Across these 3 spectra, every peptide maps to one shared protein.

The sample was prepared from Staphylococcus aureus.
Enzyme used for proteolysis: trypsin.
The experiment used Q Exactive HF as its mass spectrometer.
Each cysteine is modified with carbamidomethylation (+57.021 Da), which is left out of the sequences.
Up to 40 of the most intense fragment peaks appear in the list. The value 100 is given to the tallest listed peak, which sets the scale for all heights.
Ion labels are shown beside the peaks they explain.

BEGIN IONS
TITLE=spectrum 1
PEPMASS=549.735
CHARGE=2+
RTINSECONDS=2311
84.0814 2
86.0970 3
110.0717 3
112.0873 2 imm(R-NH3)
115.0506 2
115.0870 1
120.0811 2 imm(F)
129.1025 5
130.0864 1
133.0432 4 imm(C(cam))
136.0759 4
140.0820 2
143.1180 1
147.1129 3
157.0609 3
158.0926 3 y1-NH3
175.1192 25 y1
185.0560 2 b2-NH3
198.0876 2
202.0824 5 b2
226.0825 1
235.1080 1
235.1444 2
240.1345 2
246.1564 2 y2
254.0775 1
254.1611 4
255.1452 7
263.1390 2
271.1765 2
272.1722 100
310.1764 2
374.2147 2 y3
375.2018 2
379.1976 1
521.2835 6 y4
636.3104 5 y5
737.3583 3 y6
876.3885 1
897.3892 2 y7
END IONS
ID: SNCTDFQAR (prob. 0.99)

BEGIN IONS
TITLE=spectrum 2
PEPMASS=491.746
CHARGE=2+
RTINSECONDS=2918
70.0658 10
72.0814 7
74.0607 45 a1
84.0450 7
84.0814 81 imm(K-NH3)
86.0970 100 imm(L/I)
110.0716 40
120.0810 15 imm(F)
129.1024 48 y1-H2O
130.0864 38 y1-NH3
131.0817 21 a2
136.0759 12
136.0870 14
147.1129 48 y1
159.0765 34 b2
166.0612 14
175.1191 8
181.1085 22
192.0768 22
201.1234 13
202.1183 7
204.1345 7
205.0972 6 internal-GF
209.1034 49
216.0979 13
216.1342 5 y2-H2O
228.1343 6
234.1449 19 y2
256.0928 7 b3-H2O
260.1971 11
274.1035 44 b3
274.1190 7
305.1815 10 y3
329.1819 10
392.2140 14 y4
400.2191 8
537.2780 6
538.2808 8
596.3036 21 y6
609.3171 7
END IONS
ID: TGDIGFSASK (prob. 0.99)

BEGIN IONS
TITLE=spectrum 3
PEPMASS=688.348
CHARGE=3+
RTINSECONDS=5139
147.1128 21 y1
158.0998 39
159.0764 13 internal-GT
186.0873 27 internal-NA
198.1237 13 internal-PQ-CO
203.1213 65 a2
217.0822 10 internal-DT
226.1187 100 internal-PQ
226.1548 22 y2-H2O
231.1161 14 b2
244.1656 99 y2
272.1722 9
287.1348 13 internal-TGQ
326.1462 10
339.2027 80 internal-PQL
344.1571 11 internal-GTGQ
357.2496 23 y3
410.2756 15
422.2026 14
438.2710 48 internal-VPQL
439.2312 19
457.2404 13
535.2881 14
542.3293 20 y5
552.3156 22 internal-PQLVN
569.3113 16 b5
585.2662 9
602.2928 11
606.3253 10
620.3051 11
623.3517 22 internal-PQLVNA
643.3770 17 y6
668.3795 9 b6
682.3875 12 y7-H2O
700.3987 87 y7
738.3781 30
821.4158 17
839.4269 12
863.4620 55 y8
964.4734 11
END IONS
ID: MVPQLVNADTMYGTGQLPK (prob. 0.99)

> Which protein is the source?
Serine--tRNA ligase (serS, P61083).

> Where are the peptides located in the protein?
MVPQLVNADTMYGTGQLPK (195-213), TGDIGFSASK (324-333), SNCTDFQAR (354-362).

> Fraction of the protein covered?
Sequence coverage is 9% (38 of 428 residues).